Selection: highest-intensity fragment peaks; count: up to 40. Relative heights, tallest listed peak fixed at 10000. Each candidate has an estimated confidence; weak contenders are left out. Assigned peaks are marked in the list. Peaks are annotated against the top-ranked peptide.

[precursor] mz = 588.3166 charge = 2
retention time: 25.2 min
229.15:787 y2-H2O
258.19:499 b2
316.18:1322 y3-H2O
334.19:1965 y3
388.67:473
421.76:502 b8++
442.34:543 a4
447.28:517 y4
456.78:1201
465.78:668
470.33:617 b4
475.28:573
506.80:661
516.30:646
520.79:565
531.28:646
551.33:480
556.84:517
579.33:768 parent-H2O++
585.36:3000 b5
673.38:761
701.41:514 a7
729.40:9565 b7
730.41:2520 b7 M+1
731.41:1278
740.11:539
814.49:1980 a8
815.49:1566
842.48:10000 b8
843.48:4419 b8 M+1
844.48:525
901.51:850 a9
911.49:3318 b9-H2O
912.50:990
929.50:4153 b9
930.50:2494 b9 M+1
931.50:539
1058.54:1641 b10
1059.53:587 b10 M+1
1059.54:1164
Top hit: RTVLDSGISEV
Chance of being right: 99%
Modifications: none
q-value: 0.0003
Source protein: Alpha-crystallin A chain (CRYAA, P02489)
Location: 54-64
Termini: one end was not made by the enzyme

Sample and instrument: Origin (species): Homo sapiens. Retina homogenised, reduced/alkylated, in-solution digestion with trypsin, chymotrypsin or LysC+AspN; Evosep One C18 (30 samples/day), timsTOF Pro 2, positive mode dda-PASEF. Recorded for this sample: material: neural retina; clinical group: healthy (no visual impairment). The digestion used chymotrypsin. Instrument of acquisition: timsTOF Pro 2. Fragment tolerance: 0.5 m/z.